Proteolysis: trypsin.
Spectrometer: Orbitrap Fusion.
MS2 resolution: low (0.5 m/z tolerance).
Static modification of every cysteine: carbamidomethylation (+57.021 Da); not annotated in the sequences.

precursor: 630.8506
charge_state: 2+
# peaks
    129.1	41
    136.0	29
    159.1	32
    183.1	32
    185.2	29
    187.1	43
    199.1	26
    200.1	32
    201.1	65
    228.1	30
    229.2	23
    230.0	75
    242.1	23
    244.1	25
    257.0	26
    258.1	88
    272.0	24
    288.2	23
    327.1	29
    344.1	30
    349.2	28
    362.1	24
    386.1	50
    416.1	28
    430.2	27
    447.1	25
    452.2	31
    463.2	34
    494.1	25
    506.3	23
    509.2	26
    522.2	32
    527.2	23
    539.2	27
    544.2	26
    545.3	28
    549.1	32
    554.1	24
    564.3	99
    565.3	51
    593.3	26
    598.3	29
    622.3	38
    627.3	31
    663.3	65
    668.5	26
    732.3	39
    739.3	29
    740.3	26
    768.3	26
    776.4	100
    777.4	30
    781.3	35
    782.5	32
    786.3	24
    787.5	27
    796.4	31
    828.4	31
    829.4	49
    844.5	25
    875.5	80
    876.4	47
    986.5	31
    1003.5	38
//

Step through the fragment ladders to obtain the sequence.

The precursor at m/z 630.8506 with charge 2+ has a neutral mass of 1259.687 Da.

y series read C-terminus first; origin at water plus a proton (19.018):
y? 362.1: +343.1 = unidentified residues
y? 463.2: +101.1 = T
y? 564.3: +101.1 = T
y? 663.3: +99.0 = V
y? 776.4: +113.1 = L/I
y? 875.5: +99.1 = V
y? 1003.5: +128.0 = K/Q
Taking the last y ion from MH+ leaves 257.2 = a gap, perhaps A + W, or C(+57.02) + P, or E + K/Q, or R + T

b-ion series, N-terminus onward, starting at 1.007 (a proton):
b2 258.1: +257.1 = a gap, perhaps A + W, or C(+57.02) + P, or E + K/Q, or R + T
b3 386.1: +128.0 = K/Q
b5 598.3: +212.2 = a gap, perhaps D + P, or L/I + V
b? 986.5: +388.2 = unidentified residues
From the last b ion up to MH+ less water: 256.2 = maybe K/Q + K/Q

From b 986.5, y 362.1 and the neutral mass: 86.9 = S

Result: [257.1](K/Q)VLVTTS[256.2], incomplete where a mass is shown. L stands for leucine or isoleucine, which have the same mass.

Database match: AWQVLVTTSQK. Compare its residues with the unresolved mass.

AW weighs 257.116, for the gap of 257.1.
QK weighs 256.154, for the gap of 256.2.
Its calculated mass is 1259.687 Da, and the precursor gives 1259.687.

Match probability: 99%
Matched peaks: imm W = 159.1, a2 = 230.0, b2 = 258.1, y3-H2O = 344.1, y3 = 362.1, b3 = 386.1, y4 = 463.2, y5 = 564.3, b5 = 598.3, y6 = 663.3, y7 = 776.4, y7 iso1 = 777.4, y8 = 875.5, y8 iso1 = 876.4, b9 = 986.5, y9 = 1003.5